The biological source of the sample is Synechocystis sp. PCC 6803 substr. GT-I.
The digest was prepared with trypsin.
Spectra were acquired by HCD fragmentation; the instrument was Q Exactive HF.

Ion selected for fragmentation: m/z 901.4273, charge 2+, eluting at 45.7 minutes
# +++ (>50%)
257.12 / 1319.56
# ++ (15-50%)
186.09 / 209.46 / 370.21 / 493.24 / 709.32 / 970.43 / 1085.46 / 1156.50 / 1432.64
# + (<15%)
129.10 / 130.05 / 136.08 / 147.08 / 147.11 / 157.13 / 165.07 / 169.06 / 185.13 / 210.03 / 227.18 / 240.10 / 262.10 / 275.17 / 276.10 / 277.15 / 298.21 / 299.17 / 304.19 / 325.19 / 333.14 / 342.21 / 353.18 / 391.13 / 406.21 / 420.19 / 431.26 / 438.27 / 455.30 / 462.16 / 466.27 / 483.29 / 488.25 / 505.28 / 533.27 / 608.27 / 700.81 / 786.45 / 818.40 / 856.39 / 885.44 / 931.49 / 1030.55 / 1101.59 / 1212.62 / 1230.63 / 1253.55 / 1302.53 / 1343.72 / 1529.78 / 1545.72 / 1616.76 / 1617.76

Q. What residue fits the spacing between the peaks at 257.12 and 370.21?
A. The gap comes to 113.09. The residue that fits is leucine or isoleucine (L/I), residue mass 113.08.

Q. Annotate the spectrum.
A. 257.12: b3; 1319.56: y11; 186.09: b2; 1432.64: y12; 1156.50: y10; 370.21: b4; 1085.46: y9; 493.24: y4; 709.32: y6; 970.43: y8; 462.16: int(DSMQ); 342.21: a4; 608.27: y5; 856.39: y7; 185.13: int(AI); 353.18: b4-NH3; 455.30: a5; 169.06: b2-NH3; 1545.72: y13; 157.13: int(AI-CO); 483.29: b5; 298.21: int(AIL); 1302.53: y11-NH3; 129.10: y1-H2O; 147.11: y1; 227.18: int(IL); 1616.76: y14; 277.15: int(LY); 240.10: b3-NH3; 275.17: y2; 406.21: y3; 466.27: b5-NH3; 136.08: immonium Y

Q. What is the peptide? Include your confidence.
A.
  GQAILYADNFTDSMQK	0.99

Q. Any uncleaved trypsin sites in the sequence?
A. None present.